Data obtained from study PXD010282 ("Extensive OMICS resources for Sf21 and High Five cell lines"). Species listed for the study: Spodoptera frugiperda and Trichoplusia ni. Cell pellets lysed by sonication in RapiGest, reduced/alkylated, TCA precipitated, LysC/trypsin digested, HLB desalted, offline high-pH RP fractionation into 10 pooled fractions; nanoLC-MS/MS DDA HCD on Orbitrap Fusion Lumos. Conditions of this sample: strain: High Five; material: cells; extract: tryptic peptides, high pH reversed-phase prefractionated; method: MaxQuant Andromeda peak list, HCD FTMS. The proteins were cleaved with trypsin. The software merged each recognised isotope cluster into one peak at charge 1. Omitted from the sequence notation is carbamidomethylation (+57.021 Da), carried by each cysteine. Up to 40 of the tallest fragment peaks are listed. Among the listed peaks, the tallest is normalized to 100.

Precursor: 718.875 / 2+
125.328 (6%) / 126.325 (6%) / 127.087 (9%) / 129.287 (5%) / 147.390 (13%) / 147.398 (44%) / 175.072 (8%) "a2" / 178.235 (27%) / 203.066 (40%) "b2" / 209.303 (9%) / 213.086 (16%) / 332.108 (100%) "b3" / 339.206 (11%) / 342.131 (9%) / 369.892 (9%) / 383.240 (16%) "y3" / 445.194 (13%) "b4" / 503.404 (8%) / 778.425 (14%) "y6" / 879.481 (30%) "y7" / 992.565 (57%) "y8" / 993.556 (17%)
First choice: SDEILTTFFHVK, probability 99%
Mods: none
Calculated monoisotopic mass: 1435.7347 Da
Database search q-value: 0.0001
Species: Trichoplusia ni
Observed mass: 1435.735 Da
Residues whose order the peaks leave open: S1-D2, T7-F9, H10-K12